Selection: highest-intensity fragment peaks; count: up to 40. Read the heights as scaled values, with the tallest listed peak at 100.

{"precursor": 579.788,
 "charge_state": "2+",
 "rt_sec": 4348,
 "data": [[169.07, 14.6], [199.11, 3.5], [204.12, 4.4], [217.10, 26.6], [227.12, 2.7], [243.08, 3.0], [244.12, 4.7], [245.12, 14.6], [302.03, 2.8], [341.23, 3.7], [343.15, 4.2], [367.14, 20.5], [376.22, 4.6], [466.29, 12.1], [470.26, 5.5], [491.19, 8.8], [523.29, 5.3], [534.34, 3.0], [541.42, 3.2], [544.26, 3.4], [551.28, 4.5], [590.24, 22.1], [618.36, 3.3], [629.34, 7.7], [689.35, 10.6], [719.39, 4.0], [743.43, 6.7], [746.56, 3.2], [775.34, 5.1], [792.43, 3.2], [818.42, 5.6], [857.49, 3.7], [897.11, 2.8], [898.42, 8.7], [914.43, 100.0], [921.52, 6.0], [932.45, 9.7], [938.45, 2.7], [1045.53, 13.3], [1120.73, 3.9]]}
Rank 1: IMGNNYVYGK (confidence 99%)
Backbone bonds with an ion: 8 of 9; Observed mass: 1157.561 Da; Residues whose order the peaks leave open: G9-K10
Peak annotations: y(2) (204.12), a(2) (217.10), b(2)-H2O (227.12), b(2) (245.12), b(3) (302.03), y(3) (367.14), y(4) (466.29), y(9)^2+ (523.29), y(5) (629.34), y(6) (743.43), b(7)-NH3 (775.34), b(7) (792.43), y(7) (857.49), y(8) (914.43), b(8)-NH3 (938.45), y(9) (1045.53)

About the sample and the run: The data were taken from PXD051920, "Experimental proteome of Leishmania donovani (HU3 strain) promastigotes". Taxon: Leishmania donovani. Recorded for this sample: strain: HU3; material: promastigote cells; time: mid-logarithmic growth phase; medium: RPMI with 10% fetal bovine serum and hemin. enzyme=trypsin. Note that the instrument was LTQ Orbitrap Velos. Low-resolution MS/MS; allow 0.5 m/z on fragment masses.